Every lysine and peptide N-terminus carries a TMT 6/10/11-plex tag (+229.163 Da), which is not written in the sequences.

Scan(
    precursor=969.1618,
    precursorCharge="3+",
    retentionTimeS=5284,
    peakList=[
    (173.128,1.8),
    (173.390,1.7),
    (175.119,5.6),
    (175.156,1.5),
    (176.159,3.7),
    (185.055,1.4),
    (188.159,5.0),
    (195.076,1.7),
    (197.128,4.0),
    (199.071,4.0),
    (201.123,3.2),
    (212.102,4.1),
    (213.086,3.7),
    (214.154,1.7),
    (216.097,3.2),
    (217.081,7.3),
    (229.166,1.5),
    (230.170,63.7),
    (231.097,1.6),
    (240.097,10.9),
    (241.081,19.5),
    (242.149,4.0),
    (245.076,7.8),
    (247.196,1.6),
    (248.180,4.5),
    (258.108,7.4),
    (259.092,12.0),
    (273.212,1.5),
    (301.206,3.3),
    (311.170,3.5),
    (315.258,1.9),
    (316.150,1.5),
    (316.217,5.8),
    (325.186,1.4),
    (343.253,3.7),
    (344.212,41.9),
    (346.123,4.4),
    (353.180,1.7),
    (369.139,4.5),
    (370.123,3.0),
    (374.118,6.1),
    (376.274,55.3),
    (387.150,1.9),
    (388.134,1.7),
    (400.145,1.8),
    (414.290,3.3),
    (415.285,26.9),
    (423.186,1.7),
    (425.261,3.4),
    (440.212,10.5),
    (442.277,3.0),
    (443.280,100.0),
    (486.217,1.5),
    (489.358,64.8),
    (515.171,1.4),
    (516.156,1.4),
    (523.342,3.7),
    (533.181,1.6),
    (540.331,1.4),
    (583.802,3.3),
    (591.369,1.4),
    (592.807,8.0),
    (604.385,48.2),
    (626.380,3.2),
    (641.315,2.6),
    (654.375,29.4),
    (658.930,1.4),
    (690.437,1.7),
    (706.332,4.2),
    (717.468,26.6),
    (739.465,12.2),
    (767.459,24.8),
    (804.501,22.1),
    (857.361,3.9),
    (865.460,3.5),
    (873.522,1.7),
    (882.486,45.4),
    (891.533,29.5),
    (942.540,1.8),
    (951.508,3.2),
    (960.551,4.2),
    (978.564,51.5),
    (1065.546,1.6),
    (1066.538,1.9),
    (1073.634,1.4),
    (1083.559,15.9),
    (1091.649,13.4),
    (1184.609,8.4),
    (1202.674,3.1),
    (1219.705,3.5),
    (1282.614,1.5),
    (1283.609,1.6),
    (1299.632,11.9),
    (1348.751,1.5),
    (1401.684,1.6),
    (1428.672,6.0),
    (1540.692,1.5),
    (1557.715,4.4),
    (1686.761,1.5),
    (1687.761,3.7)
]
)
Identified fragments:
| m/z | ion |
|---|---|
| 173.128 | internal-LS-CO |
| 197.128 | internal-VP |
| 199.071 | internal-TD-H2O |
| 201.123 | internal-LS |
| 212.102 | internal-PN |
| 214.154 | internal-QL-CO |
| 216.097 | internal-NT |
| 217.081 | internal-TD |
| 230.170 | cleaved tag |
| 231.097 | internal-EE-CO |
| 240.097 | internal-EQ-H2O |
| 241.081 | internal-EE-H2O |
| 242.149 | internal-QL |
| 245.076 | internal-DE |
| 258.108 | internal-EQ |
| 259.092 | internal-EE |
| 311.170 | internal-VPN |
| 316.150 | internal-LDS |
| 316.217 | a1 |
| 325.186 | internal-PNL |
| 344.212 | b1 |
| 346.123 | internal-TDE |
| 369.139 | internal-EEQ-H2O |
| 370.123 | internal-EEE-H2O |
| 374.118 | internal-DEE |
| 376.274 | y1 |
| 387.150 | internal-EEQ |
| 388.134 | internal-EEE |
| 415.285 | a2 |
| 440.212 | internal-PNLD |
| 443.280 | b2 |
| 489.358 | y2 |
| 540.331 | b3 |
| 604.385 | y3 |
| 626.380 | a4 |
| 654.375 | b4 |
| 717.468 | y4 |
| 739.465 | a5 |
| 767.459 | b5 |
| 804.501 | y5 |
| 865.460 | b6-NH3 |
| 873.522 | y6-H2O |
| 882.486 | b6 |
| 891.533 | y6 |
| 951.508 | b7-H2O |
| 960.551 | y7-H2O |
| 978.564 | y7 |
| 1065.546 | b8-H2O |
| 1066.538 | b8-NH3 |
| 1073.634 | y8-H2O |
| 1083.559 | b8 |
| 1091.649 | y8 |
| 1184.609 | b9 |
| 1202.674 | y9-NH3 |
| 1219.705 | y9 |
| 1282.614 | b10-NH3 |
| 1283.609 | b10-NH3 iso1 |
| 1299.632 | b10 |
| 1348.751 | y10 |
| 1428.672 | b11 |
| 1540.692 | b12-NH3 |
| 1557.715 | b12 |
| 1686.761 | b13 |
Putative peptide: NVPNLDSNTDEEEQLSSSIDLK, 0.99
Error: +1.0 ppm | Cleavages seen: 20 of 21 | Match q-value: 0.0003 | Residues the ladder does not order: S7-N8

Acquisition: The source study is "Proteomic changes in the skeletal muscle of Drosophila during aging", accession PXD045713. The sample was obtained from Drosophila melanogaster. Recorded for this sample: run type: fraction series; strain: w1118; material: thorax (skeletal muscle), male; mixed conditions: age 1 week and 8 weeks; fraction: 4. Digest: trypsin. Fragmentation by HCD; spectra measured on Orbitrap Fusion.